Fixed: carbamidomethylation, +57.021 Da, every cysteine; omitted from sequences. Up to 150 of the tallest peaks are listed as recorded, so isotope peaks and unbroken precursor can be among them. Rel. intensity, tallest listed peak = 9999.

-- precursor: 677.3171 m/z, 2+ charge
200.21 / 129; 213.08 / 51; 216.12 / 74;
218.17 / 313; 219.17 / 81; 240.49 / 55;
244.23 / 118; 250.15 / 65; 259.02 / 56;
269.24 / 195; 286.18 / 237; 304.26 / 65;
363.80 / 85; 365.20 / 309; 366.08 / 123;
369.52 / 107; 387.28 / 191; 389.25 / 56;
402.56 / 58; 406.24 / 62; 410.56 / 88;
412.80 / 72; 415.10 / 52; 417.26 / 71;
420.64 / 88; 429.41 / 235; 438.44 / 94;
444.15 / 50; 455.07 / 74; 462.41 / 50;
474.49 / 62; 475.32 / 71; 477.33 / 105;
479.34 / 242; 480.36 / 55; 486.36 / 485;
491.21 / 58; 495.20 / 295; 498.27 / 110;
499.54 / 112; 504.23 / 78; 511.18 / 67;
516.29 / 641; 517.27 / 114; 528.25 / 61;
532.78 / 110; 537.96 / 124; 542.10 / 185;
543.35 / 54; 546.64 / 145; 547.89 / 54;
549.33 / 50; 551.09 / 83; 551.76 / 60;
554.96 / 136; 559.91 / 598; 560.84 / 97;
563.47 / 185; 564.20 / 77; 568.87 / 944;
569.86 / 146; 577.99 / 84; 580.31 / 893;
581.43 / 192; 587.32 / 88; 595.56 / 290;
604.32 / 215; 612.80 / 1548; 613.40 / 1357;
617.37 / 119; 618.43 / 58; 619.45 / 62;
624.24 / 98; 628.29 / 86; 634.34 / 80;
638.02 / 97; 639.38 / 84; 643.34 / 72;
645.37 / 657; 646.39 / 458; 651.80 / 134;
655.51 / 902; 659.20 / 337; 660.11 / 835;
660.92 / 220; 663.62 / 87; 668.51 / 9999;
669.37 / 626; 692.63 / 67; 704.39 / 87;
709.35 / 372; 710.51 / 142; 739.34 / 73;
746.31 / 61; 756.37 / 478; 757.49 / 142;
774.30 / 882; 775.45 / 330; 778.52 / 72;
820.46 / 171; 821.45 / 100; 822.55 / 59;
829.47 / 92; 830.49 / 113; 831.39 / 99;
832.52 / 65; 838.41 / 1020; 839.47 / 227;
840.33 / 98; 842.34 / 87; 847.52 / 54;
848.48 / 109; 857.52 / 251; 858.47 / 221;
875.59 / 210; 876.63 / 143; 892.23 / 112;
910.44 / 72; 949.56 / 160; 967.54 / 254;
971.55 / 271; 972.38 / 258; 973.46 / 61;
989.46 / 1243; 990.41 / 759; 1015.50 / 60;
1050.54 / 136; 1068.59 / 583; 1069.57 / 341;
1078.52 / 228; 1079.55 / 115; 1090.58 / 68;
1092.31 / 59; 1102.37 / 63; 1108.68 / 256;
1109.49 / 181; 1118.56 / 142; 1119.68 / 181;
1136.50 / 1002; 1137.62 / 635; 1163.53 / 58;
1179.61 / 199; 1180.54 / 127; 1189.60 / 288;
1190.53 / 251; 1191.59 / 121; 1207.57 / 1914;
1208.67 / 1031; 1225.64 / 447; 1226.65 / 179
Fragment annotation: 218.17 y2 +AK, 365.20 y3 +F, 479.34 y4 +N, 580.31 y5 +T, 709.35 y6 +E, 838.41 y7 +E, 967.54 y8 +E, 1068.59 y9 +T, 612.80 y10^2+ +R, 286.18 b2 +ER, 516.29 b4 +TE, 645.37 b5 +E, 774.30 b6 +E, 989.46 b8 +TN, 1136.50 b9 +F, 568.87 b9^2+, 1207.57 b10 +A, 756.37 b6-H2O, 857.52 b7-H2O, 971.55 b8-H2O, 1189.60 b10-H2O, 668.51 precursor-H2O^2+, 480.36 y4 isotope, 517.27 b4 isotope, 581.43 y5 isotope, 710.51 y6 isotope, 757.49 b6-H2O isotope, 775.45 b6 isotope, 839.47 y7 isotope, 990.41 b8 isotope, 1069.57 y9 isotope, 1137.62 b9 isotope, 1208.67 b10 isotope
Peptide call: ERTEEETNFAK
ID confidence: 99%
PTMs: none | Monoisotopic mass: 1352.6208 Da | Precursor mass error: -0.9 ppm | Matched intensity: 61% | Backbone bonds with an ion: 10 of 10 | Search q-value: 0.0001 | Protein match: Cytochrome C oxidase subunit IV (PMID:12467979) (trCOIV, Q4GYG7) | Position in protein: 75-85 | Neutral mass: 1352.620 Da

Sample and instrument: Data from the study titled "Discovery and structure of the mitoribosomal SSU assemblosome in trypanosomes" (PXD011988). Species: Trypanosoma brucei brucei TREU927. Sample conditions: strain: TREU927; material: affinity-purified mitoribosomal small subunit assembly intermediate. Protease used: trypsin. Analysis was carried out on LTQ Orbitrap Elite. Fragment tolerance: 0.5 m/z.